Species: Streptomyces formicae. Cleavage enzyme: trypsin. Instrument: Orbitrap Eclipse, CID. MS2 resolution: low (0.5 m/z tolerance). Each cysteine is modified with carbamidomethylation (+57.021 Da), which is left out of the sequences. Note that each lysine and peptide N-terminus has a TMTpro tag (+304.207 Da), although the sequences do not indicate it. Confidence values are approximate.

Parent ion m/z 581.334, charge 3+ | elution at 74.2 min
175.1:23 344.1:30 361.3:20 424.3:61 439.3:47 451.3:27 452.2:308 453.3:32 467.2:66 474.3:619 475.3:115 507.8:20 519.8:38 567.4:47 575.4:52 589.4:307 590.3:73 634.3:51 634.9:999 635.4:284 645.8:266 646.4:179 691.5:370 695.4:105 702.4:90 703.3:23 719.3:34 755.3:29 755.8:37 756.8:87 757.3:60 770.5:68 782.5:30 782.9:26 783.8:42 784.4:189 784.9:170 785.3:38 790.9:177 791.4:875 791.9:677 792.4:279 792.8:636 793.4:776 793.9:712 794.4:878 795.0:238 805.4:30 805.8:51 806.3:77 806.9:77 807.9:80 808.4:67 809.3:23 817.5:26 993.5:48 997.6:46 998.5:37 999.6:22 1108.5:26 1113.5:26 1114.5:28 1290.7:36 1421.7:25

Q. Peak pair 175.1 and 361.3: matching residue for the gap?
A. The two peaks differ by 186.2; this matches tryptophan (W), residue mass 186.1.

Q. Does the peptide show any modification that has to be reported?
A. No, there is none to report.

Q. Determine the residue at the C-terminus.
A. R, that is, arginine.

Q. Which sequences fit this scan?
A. FPGKDDLWR
Confidence: very strong, 99%
Competing matches: n/a

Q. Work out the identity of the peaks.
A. 175.1 -> y1, 361.3 -> y2, 424.3 -> a1, 452.2 -> b1, 453.3 -> b1 isotope, 474.3 -> y3, 475.3 -> y3 isotope, 519.8 -> b4²⁺, 589.4 -> y4, 590.3 -> y4 isotope, 634.9 -> b6²⁺, 645.8 -> y8²⁺, 691.5 -> b7²⁺, 784.4 -> b8²⁺, 1290.7 -> y8

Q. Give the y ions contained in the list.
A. y1, y2, y3, y4 and y8.

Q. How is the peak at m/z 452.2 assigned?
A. That's b1 at m/z 452.2, in other words the first residue (F), charge 1+.

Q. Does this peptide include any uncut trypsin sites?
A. 1 found, after K4.

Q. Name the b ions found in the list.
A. b1, b4, b6, b7 and b8.